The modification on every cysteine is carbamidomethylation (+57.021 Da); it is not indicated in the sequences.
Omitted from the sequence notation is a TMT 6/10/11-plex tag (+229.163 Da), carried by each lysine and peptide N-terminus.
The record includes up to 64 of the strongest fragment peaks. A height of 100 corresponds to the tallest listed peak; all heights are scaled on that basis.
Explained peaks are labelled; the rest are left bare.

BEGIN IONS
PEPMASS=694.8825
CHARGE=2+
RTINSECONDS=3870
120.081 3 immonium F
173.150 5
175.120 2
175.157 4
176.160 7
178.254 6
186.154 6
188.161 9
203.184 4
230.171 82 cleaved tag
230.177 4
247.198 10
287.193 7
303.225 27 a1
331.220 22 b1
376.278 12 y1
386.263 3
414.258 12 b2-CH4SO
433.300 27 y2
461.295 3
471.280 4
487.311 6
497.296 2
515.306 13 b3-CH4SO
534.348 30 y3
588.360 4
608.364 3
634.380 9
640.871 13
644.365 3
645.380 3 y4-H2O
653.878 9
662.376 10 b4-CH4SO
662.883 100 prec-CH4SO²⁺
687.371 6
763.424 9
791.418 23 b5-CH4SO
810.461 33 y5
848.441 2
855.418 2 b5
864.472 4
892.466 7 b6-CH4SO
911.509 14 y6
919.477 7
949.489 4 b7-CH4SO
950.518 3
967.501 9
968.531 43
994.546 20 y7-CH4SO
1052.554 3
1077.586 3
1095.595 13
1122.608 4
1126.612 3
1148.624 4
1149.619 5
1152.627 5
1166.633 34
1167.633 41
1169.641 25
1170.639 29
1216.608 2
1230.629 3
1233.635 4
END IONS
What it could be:
* TM[+15.9949]TFQ[+0.9840]TGK (98%)
Mods: oxidation on M2 and deamidation on Q5
Chemical formula: C55[13C]8H103N11[15N]2O19S
Calculated monoisotopic mass: 1387.7423 Da
Error: +5.9 ppm
Bonds covered: 6 of 7
From protein: Polyribonucleotide nucleotidyltransferase (pnp, B8FR00)
Protein positions: 16-23
Species: Desulfitobacterium hafniense
Neutral mass: 1387.750 Da
Order taken from the database: F4-Q5

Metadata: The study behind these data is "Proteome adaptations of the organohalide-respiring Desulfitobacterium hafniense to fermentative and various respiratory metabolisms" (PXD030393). Organism: Desulfitobacterium hafniense DCB-2. Recorded for this sample: strain: DCB-2; material: cells; extract: OFF-Gel peptide fraction; fraction: 07. The protease used was trypsin. Instrument: Orbitrap Fusion Lumos, HCD.